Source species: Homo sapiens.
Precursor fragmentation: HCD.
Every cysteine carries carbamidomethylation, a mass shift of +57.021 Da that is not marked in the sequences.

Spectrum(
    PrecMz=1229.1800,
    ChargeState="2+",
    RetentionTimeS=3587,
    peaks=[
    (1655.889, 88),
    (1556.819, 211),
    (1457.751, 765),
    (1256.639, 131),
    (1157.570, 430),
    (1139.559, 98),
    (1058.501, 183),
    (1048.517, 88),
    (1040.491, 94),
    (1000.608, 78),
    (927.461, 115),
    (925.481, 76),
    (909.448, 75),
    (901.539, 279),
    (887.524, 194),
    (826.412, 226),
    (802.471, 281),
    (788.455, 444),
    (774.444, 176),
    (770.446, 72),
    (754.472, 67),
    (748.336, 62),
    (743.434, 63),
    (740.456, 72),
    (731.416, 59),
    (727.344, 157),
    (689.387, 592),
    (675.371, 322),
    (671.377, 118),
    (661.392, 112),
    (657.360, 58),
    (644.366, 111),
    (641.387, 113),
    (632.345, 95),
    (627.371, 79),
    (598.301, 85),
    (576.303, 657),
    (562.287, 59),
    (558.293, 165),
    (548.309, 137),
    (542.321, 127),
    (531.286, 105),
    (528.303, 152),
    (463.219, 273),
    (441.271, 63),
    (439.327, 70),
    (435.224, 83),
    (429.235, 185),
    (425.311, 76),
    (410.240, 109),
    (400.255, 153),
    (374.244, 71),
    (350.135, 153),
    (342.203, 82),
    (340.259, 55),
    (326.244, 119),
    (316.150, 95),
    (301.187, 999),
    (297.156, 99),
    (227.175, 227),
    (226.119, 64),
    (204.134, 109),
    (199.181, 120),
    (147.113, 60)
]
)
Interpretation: IIFSDILVVPQALGMEVTMVPGK
Est. probability: 0.99
Formula: C113H189N25O31S2
Calculated monoisotopic mass: 2456.3423 Da
Error: +1.3 ppm
Protein: Uroporphyrinogen decarboxylase (UROD, P06132)
Protein positions: 82-104
Protein's organism: Homo sapiens
Measured neutral mass: 2456.345 Da
Order not fixed by the main ion series: S4-D5, P10-L13, G14-E16, T18-M19
Assigned peaks:
* 147.113 = y1+
* 199.181 = a2+
* 204.134 = y2+
* 226.119 = internal-PQ
* 227.175 = b2+
* 297.156 = internal-PQA
* 301.187 = y3+
* 316.150 = internal-SDI
* 326.244 = internal-ILV
* 342.203 = internal-DIL
* 350.135 = internal-FSD
* 374.244 = b3+
* 400.255 = y4+
* 410.240 = internal-PQAL
* 425.311 = internal-ILVV
* 429.235 = internal-SDIL
* 441.271 = internal-DILV
* 463.219 = internal-IFSD
* 548.309 = a5+
* 558.293 = b5-H2O+
* 576.303 = b5+
* 598.301 = internal-PQALGM
* 632.345 = y6+
* 661.392 = a6+
* 671.377 = b6-H2O+
* 689.387 = b6+
* 731.416 = y7+
* 802.471 = b7+
* 901.539 = b8+
* 1000.608 = b9+
* 1048.517 = y10+
* 1457.751 = y14+
* 1556.819 = y15+
* 1655.889 = y16+